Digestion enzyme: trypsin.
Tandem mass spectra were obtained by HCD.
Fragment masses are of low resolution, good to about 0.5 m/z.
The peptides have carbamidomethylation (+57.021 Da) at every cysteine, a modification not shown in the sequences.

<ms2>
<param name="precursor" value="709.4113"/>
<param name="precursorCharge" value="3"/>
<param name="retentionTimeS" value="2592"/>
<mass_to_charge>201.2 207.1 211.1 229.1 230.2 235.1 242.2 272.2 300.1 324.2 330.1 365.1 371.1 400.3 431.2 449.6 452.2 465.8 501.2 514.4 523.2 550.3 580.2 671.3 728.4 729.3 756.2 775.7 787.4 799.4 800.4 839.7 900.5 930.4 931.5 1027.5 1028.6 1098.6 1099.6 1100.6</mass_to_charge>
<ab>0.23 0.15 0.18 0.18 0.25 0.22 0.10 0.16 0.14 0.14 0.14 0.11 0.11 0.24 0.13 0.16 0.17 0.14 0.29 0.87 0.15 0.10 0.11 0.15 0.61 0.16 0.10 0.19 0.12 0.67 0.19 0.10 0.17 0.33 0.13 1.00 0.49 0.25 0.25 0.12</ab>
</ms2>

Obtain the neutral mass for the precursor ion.
It comes to 2125.212 Da, via (m/z − 1.00728) × 3.

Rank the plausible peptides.
#1 FSLTKPIIQAPMAGGITKPR, 99%

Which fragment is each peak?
{"y2 +PR": 272.2, "y4 +TK": 501.2, "y6 +GI": 671.3, "y7 +G": 728.4, "y8 +A": 799.4, "y9 +M": 930.4, "y9++": 465.8, "y10 +P": 1027.5, "y10++": 514.4, "y11 +A": 1098.6, "y15++": 775.7, "y16++ +K": 839.7, "b2 +FS": 235.1, "b7": 787.4, "b8 +I": 900.5, "b3-H2O": 330.1, "b4-H2O": 431.2, "a2": 207.1, "y3 or y8++": 400.3, "y7 isotope": 729.3, "y8 isotope": 800.4, "y9 isotope": 931.5}

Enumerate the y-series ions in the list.
y2, y4, y6, y7, y8, y9, y10, y11, y15 and y16.

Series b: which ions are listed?
b2, b7 and b8.